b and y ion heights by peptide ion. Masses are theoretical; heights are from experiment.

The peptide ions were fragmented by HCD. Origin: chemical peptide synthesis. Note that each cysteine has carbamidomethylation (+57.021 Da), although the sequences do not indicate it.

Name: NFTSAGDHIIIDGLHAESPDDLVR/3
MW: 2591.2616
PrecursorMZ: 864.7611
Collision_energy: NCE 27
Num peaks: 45
175.119 21 y1+
262.119 92 b2+
363.166 31 b3+
387.271 36 y3+
450.198 3 b4+
502.298 33 y4+
521.235 7 b5+
569.778 97 y10++
578.257 4 b6+
617.325 3 y5+
626.320 7 y11++
654.831 100 y12++
693.284 6 b7+
712.344 18 y13++
714.378 59 y6+
768.886 24 y14++
796.397 57 b15++
801.410 52 y7+
825.428 37 y15++
831.915 34 b16++
881.970 19 y16++
896.437 31 b17++
930.453 62 y8+
939.953 14 b18++
943.427 16 b9+
950.500 31 y17++
1001.490 89 y9+
1008.013 16 y18++
1036.524 70 y19++
1045.993 5 b20++
1056.511 16 b10+
1072.043 48 y20++
1103.506 17 b21++
1115.559 94 y21++
1138.549 25 y10+
1166.082 94 y22++
1169.595 8 b11+
1209.582 4 b23++
1284.622 33 b12+
1308.654 18 y12+
1341.643 10 b13+
1423.681 10 y13+
1454.727 26 b14+
1536.765 6 y14+
1649.849 9 y15+

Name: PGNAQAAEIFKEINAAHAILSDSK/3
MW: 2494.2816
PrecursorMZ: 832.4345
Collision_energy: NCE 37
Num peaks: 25
147.113 38 y1+
155.081 46 b2+
234.145 74 y2+
269.124 100 b3+
340.162 57 b4+
349.172 9 y3+
435.738 9 y8++
436.204 33 y4+
468.220 23 b5+
539.257 20 b6+
549.288 48 y5+
610.294 14 b7+
628.817 11 b12++
662.372 21 y6+
733.409 37 y7+
739.337 28 b8+
852.421 27 b9+
870.468 33 y8+
881.947 11 b17++
941.505 27 y9+
1126.585 26 y11+
1127.584 18 b11+
1239.669 13 y12+
1368.712 21 y13+
1643.875 9 y15+

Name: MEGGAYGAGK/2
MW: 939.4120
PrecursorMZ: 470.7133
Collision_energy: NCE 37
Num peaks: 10
147.113 14 y1+
204.134 56 y2+
261.090 29 b2+
275.171 43 y3+
332.193 100 y4+
495.256 43 y5+
566.293 15 y6+
623.315 8 y7+
680.336 66 y8+
809.379 30 y9+